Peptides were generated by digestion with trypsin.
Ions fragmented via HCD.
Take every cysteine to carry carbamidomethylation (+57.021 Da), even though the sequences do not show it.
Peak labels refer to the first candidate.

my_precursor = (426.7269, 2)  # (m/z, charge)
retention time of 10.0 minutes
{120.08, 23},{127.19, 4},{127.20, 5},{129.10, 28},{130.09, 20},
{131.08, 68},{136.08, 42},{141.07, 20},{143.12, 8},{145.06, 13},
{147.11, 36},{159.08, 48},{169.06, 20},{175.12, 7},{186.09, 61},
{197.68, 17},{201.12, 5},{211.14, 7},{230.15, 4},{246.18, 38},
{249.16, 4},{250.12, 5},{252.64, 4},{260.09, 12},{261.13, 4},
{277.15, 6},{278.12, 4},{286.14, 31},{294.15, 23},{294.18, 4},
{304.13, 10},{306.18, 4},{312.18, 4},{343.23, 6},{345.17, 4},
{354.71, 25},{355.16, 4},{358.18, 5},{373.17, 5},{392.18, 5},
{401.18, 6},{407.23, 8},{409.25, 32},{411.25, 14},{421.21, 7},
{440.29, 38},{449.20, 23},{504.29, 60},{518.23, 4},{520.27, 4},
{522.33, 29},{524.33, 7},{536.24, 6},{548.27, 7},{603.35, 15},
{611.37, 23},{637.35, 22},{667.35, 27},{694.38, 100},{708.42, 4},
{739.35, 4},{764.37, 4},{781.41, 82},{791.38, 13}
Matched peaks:
ion	m/z
y1 +K	147.11
y2 +V	246.18
y3 +Y	409.25
y4 +I	522.33
y5 +D	637.35
y6 +G	694.38
y7 +S	781.41
b2 +AS	159.08
y1-H2O	129.10
y1-NH3	130.09
b2-H2O	141.07
a2	131.08
int(SG)	145.06
int(IY-CO)	249.16
int(SGD)	260.09
int(IY)	277.15
int(GDI)	286.14
int(SGDI)	373.17
int(DIY)	392.18
int(GDIY)	449.20
imm(Y)	136.08
Call: ASGDIYVK
Confidence in the match: 99%
Chemical formula: C38H61N9O13; Monoisotopic mass: 851.4389 Da; Precursor error: +0.4 ppm; Backbone bonds with an ion: 7 of 7; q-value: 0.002; Neutral mass: 851.439 Da; Stretches of unproven order: none